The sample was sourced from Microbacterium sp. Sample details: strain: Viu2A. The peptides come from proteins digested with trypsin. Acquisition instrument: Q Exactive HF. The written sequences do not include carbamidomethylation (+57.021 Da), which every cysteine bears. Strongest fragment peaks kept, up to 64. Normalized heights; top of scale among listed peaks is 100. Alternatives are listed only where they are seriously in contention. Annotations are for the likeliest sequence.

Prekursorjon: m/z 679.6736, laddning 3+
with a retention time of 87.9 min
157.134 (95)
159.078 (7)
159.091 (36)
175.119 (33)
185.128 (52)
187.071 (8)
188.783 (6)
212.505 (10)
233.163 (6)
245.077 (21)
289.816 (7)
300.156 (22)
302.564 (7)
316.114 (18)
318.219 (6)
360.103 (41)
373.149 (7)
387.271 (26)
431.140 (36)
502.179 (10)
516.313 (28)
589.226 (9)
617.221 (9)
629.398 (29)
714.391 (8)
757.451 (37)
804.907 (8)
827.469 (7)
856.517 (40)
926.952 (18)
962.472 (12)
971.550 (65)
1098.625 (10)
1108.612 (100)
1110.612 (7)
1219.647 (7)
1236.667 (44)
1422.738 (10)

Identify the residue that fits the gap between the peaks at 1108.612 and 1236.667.
Here the gap is 128.055, a match for glutamine (Q) with its residue mass of 128.059.

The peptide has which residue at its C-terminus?
Arginine, written R.

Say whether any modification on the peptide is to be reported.
No modifications to list.

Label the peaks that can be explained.
175.119 y1 +R | 387.271 y3 +LV | 516.313 y4 +E | 629.398 y5 +I | 757.451 y6 +Q | 856.517 y7 +V | 971.550 y8 +D | 1108.612 y9 +H | 1236.667 y10 +Q | 1422.738 y11 +W | 804.907 y13^2+ +DA | 926.952 y15^2+ +DE | 962.472 y16^2+ +A | 185.128 b2 +IA | 300.156 b3 +D | 1219.647 y10-NH3 | 157.134 a2 | 159.078 AD-CO internal | 187.071 AD internal | 245.077 DE internal | 316.114 ADE internal | 360.103 DED internal | 373.149 DAW internal | 431.140 ADED internal | 159.091 W immonium

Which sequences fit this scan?
IADEDAWQHDVQIELVR
Match confidence: 99%

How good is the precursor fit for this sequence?
Error in ppm: +1.3 (calculated m/z 679.6727).

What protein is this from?
ABC transporter substrate-binding protein (F6W70_05415, A0AAD3ZZA7, Microbacterium maritypicum), residues 221 to 237; it is shared, with other genes numbering 1.

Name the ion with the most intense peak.
The annotation at m/z 1108.612 is y9, which stands for the last 9 residues (HDVQIELVR), charge 1+.